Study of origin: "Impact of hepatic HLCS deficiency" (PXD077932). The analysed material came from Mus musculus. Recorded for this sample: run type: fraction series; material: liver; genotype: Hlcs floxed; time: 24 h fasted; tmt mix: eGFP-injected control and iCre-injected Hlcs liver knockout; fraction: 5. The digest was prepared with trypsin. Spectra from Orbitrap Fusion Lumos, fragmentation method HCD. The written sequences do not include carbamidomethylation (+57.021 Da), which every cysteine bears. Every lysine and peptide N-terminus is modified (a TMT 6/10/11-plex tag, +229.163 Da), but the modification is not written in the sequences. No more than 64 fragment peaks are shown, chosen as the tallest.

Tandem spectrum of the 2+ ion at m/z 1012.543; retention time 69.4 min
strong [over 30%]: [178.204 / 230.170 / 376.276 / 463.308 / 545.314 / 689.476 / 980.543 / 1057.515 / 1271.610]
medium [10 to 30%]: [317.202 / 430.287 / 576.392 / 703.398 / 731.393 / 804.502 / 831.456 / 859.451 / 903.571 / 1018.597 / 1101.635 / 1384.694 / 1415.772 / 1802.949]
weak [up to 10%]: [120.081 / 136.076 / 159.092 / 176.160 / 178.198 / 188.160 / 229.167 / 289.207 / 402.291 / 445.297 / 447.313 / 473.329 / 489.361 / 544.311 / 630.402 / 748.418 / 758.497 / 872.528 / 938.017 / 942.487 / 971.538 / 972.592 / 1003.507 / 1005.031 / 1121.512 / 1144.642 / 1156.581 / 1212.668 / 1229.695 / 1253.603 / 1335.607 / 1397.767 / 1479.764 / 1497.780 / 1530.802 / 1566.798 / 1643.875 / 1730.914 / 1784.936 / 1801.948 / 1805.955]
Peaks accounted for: {"376.276": "y1 +K", "463.308": "y2 +S", "576.392": "y3 +L", "689.476": "y4 +L", "804.502": "y5 +D", "903.571": "y6 +V", "1018.597": "y7 +D", "1479.764": "y10 +WQM(+15.99)", "317.202": "b1 +S", "430.287": "b2 +L", "545.314": "b3 +D", "731.393": "b4 +W", "859.451": "b5 +Q", "1121.512": "b7 +M(+15.99)D", "1335.607": "b9 +VD", "445.297": "y2-H2O", "1101.635": "y8-CH4SO", "1229.695": "y9-CH4SO", "1415.772": "y10-CH4SO", "1530.802": "y11-CH4SO", "1643.875": "y12-CH4SO", "942.487": "b6-CH4SO", "1057.515": "b7-CH4SO", "1156.581": "b8-CH4SO", "1271.610": "b9-CH4SO", "1384.694": "b10-CH4SO", "1497.780": "b11-CH4SO", "289.207": "a1", "402.291": "a2", "703.398": "a4", "831.456": "a5", "980.543": "p-CH4SO^2", "159.092": "immonium W", "230.170": "tag ion"}
Rank 1: SLDWQM(+15.99)DVDLLSK
P(correct): 99%
Alternative assignments: none
Formula: C84[13C]8H148N18[15N]2O28S
Backbone bonds with an ion: 12 of 12
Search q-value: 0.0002
From protein: 26S proteasome non-ATPase regulatory subunit 6 (Psmd6, Q99JI4)
Residues: 60-72
Protein's organism: Mus musculus
Observed mass: 2023.071 Da
Order not shown by the fragments: none